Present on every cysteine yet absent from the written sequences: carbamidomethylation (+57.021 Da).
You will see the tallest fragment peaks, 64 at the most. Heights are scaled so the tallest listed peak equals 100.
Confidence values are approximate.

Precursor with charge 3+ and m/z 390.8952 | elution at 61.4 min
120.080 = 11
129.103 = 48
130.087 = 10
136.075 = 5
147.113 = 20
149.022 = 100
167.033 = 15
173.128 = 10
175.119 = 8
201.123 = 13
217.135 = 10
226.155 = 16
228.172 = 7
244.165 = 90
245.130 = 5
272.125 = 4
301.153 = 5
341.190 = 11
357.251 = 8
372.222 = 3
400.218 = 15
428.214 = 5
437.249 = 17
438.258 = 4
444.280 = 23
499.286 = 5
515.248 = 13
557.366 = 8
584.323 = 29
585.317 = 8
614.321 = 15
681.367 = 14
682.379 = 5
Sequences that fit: {"VKGDVDLSLPK": "uncertain", "VKGDVDISLPK": "uncertain"}
Observed mass: 1169.664 Da
Ions assigned for the leading candidate:
| m/z | ion |
|---|---|
| 129.103 | y1-H2O+ |
| 130.087 | y1-NH3+ |
| 147.113 | y1+ |
| 226.155 | y2-H2O+ |
| 228.172 | b2+ |
| 244.165 | y2+ |
| 272.125 | internal GDV |
| 301.153 | internal KGD |
| 357.251 | y3+ |
| 372.222 | a4+ |
| 400.218 | b4+ |
| 444.280 | y4+ |
| 499.286 | b5+ |
| 557.366 | y5+ |
| 614.321 | b6+ |

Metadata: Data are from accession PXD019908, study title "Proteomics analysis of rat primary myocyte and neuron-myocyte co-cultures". Species sampled: Rattus norvegicus. The study asks how sympathetic neurons affect cardiomyocyte network dynamics and conduction, using neonatal rat cardiomyocyte monocultures and sympathetic stellate neuron–cardiomyocyte co-cultures. Label-free proteomics compared co-cultures with myocyte monocultures. Only the co-culture runs are in this set. The sample: material: neonatal cardiomyocyte and sympathetic neuron co-culture cells; treatment: co-culture with sympathetic stellate neurons. The peptides come from proteins digested with trypsin. What were the spectra measured on? Q Exactive.